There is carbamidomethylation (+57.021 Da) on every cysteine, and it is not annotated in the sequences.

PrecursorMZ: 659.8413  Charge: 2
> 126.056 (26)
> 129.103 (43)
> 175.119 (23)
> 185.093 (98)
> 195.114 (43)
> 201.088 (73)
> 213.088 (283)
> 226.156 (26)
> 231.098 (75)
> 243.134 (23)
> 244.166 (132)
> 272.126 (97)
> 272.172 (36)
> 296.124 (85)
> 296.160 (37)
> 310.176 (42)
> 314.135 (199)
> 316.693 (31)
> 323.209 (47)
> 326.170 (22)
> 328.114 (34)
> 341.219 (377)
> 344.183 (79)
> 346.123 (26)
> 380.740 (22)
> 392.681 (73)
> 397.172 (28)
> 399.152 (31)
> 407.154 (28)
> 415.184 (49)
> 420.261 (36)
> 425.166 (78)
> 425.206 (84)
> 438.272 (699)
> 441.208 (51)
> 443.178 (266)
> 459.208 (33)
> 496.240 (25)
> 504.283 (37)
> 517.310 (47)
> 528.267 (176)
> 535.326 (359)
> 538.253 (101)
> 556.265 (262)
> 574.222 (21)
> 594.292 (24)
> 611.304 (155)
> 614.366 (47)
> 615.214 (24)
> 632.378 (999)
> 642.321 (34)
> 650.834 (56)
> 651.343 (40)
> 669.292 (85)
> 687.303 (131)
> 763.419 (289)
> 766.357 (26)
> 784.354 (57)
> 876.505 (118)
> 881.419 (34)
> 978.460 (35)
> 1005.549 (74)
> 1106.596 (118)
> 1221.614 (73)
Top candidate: PDTELMPPPPPK [99%]
Chemical formula: C60H95N13O18S
Calculated mass: 1317.6639 Da
Cleavages seen: 10 of 11
Source protein: mRNA-capping enzyme (RNGTT, O60942)
Organism: Homo sapiens
Residues the ladder does not order: P11-K12
Marked peaks: 129.103 is y1-H2O | 185.093 is a2 | 195.114 is PP internal | 213.088 is b2 | 226.156 is y2-H2O | 231.098 is TE internal | 243.134 is EL internal | 244.166 is y2 | 296.124 is b3-H2O | 314.135 is b3 | 316.693 is y6 2+ | 323.209 is y3-H2O | 326.170 is TEL-H2O internal | 328.114 is DTE-H2O internal | 341.219 is y3 | 344.183 is TEL internal | 346.123 is DTE internal | 415.184 is a4 | 420.261 is y4-H2O | 425.166 is b4-H2O | 438.272 is y4 | 443.178 is b4 | 459.208 is DTEL internal | 528.267 is a5 | 535.326 is y5 | 538.253 is b5-H2O | 556.265 is b5 | 632.378 is y6 | 650.834 is prec-H2O 2+ | 669.292 is b6-H2O | 687.303 is b6 | 763.419 is y7 | 784.354 is b7 | 876.505 is y8 | 978.460 is b9 | 1005.549 is y9 | 1106.596 is y10 | 1221.614 is y11

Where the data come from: Taxonomy: Homo sapiens. Dissociation method: HCD.